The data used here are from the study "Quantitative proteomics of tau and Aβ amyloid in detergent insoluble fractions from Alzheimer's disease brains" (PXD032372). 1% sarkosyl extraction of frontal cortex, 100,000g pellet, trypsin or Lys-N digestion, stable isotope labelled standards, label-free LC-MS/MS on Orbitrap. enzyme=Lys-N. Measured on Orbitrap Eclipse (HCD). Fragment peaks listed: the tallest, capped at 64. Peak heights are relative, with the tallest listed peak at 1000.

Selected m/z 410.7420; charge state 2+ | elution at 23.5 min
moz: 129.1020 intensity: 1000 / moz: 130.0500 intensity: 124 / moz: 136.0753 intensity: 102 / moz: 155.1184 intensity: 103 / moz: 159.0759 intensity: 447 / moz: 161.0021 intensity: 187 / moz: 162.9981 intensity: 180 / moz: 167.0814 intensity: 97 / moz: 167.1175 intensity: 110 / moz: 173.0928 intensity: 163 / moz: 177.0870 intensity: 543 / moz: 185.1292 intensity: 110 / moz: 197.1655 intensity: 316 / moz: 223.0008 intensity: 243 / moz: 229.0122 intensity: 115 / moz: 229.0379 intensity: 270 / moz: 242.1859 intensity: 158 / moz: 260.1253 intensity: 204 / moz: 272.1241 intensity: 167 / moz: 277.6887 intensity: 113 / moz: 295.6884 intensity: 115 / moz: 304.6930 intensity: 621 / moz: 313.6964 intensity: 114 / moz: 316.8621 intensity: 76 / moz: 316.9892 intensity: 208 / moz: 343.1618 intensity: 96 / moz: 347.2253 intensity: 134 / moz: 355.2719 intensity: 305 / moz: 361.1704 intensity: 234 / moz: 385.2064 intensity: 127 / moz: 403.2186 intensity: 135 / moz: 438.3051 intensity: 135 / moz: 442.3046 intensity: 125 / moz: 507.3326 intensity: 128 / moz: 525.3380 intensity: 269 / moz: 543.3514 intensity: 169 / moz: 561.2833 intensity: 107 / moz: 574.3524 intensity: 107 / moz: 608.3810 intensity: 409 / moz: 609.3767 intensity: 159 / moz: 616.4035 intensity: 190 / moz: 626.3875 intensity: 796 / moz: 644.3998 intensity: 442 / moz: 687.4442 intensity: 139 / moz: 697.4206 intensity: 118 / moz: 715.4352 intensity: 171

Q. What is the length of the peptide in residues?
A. Residue count: 8.

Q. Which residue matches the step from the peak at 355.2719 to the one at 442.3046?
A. Measured gap 87.0327 versus residue mass 87.0320: a match to serine (S).

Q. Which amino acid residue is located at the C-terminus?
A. It is serine (S).

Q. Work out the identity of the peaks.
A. 177.0870 = y2, 242.1859 = b2, 355.2719 = b3, 442.3046 = b4, 543.3514 = b5, 644.3998 = b6, 715.4352 = b7, 159.0759 = y2-H2O, 260.1253 = y3-H2O, 361.1704 = y4-H2O, 561.2833 = y6-H2O, 525.3380 = b5-H2O, 626.3875 = b6-H2O, 313.6964 = b6-H2O(2+), 697.4206 = b7-H2O, 616.4035 = a6, 687.4442 = a7, 173.0928 = TA internal, 403.2186 = ISTT internal

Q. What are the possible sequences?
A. KIISTTAS, firm

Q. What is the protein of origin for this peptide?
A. Vesicle-associated membrane protein-associated protein B/C (VAPB, O95292), residues 139 to 146.

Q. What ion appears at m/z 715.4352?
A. m/z 715.4352, ion b7, the first 7 residues (KIISTTA), charge 1+.